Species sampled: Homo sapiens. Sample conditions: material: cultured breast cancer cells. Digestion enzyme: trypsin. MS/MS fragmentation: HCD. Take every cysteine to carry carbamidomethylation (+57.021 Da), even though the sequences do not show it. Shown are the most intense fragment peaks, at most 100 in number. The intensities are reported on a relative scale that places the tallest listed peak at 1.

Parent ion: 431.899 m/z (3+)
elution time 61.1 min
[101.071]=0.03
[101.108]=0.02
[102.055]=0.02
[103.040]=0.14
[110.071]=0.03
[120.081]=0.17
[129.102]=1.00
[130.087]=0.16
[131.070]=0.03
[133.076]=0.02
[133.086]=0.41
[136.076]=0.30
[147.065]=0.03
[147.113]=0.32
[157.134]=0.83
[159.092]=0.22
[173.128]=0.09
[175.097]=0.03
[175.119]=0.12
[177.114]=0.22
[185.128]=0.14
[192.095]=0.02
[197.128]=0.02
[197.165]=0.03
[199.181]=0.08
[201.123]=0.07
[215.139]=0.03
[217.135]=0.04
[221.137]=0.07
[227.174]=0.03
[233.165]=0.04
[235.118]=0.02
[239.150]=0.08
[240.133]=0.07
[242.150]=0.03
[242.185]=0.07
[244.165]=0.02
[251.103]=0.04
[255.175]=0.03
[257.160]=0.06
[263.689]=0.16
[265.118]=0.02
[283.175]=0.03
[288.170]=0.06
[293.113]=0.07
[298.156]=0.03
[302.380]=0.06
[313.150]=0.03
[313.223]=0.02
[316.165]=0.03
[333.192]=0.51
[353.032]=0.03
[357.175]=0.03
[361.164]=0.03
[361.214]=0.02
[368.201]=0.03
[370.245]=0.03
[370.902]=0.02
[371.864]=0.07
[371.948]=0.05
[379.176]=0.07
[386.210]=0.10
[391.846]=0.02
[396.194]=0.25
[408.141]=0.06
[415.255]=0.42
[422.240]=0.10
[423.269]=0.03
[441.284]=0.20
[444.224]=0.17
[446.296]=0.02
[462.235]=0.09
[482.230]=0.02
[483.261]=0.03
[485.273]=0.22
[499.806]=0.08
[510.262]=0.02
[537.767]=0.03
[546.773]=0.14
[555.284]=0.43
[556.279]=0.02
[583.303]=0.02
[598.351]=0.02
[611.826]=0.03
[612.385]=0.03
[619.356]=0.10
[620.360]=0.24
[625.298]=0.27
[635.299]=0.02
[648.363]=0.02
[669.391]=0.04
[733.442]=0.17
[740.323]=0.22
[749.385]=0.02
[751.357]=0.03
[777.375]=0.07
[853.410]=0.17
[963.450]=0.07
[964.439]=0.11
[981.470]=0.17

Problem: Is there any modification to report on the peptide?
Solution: None to report.

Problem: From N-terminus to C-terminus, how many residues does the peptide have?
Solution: Peptide length = 10 residues.

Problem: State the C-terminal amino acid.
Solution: Lysine (K).

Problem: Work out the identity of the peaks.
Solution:
y(1)-H2O	129.102
a(2)	157.134
y(2)	333.192
y(8)++	555.284
y(1)	147.113
immonium Y	136.076
y(4)	625.298
int KQLD	485.273
immonium W	159.092
y(5)	740.323
b(4)	441.284
y(7)	981.470
y(6)	853.410
y(3)-H2O	444.224
y(1)-NH3	130.087
y(8)-NH3++	546.773
b(2)	185.128
y(7)-NH3	964.439
y(3)	462.235
int YE	293.113
y(7)-H2O	963.450
int IK	242.185
int DYE	408.141
int KQ	257.160
b(6)	669.391
y(2)-NH3	316.165
y(9)++	611.826
int IKQ	370.245
int QLD	357.175
y(4)++	313.150
b(4)-H2O	423.269
int QL	242.150
immonium Q	101.071
immonium K	101.108
immonium E	102.055
b(3)	313.223
y(7)-H2O++	482.230
int YE-CO	265.118

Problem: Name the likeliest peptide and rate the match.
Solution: AIKQLDYEWK
ID confidence: very high

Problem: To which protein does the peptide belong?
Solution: 5'-AMP-activated protein kinase catalytic subunit alpha-1 (PRKAA1, Q13131), residues 427 to 436.